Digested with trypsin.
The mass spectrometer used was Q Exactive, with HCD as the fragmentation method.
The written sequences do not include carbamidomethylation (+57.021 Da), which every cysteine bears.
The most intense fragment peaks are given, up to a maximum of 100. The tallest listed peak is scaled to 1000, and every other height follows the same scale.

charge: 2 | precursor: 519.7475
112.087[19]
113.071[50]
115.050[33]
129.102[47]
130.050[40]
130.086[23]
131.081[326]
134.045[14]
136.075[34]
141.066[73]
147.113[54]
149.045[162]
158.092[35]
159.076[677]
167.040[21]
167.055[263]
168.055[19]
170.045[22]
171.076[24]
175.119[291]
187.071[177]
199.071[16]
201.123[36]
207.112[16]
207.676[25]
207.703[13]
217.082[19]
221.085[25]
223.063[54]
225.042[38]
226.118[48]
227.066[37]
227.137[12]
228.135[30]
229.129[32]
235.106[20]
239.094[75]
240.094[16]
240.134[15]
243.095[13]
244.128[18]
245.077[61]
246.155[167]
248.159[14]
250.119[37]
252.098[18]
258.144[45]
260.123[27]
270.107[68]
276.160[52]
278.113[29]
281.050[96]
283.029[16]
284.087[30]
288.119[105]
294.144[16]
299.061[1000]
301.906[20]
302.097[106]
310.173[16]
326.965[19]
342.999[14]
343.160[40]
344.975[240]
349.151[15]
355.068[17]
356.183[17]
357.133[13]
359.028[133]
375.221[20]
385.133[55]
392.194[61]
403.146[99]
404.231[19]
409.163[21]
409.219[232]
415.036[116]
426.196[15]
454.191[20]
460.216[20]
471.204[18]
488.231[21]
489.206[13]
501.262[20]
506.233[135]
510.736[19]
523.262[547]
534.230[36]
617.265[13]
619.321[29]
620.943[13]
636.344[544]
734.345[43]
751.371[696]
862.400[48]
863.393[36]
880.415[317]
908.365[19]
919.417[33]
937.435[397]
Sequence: TGEDLNYAR
Confidence in the match: 99%
Mods: none; Monoisotopic mass: 1037.4778 Da; Precursor error: +2.6 ppm; Explained intensity: 64%; Bonds covered: 8 of 8; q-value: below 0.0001
Ions assigned: {"175.119": "y1", "246.155": "y2", "409.219": "y3", "523.262": "y4", "636.344": "y5", "751.371": "y6", "880.415": "y7", "937.435": "y8", "159.076": "b2", "288.119": "b3", "403.146": "b4", "158.092": "y1-NH3", "229.129": "y2-NH3", "392.194": "y3-NH3", "506.233": "y4-NH3", "619.321": "y5-NH3", "734.345": "y6-NH3", "862.400": "y7-H2O", "863.393": "y7-NH3", "919.417": "y8-H2O", "460.216": "y8-H2O++", "141.066": "b2-H2O", "270.107": "b3-H2O", "385.133": "b4-H2O", "131.081": "a2", "260.123": "a3", "510.736": "parent-H2O++", "187.071": "int GE", "207.112": "int YA-CO", "217.082": "int ED-CO", "227.066": "int ED-H2O", "228.135": "int LN", "235.106": "int YA", "245.077": "int ED", "250.119": "int NY-CO", "278.113": "int NY", "284.087": "int GED-H2O", "302.097": "int GED", "343.160": "int DLN", "349.151": "int NYA", "112.087": "immonium R-NH3", "136.075": "immonium Y"}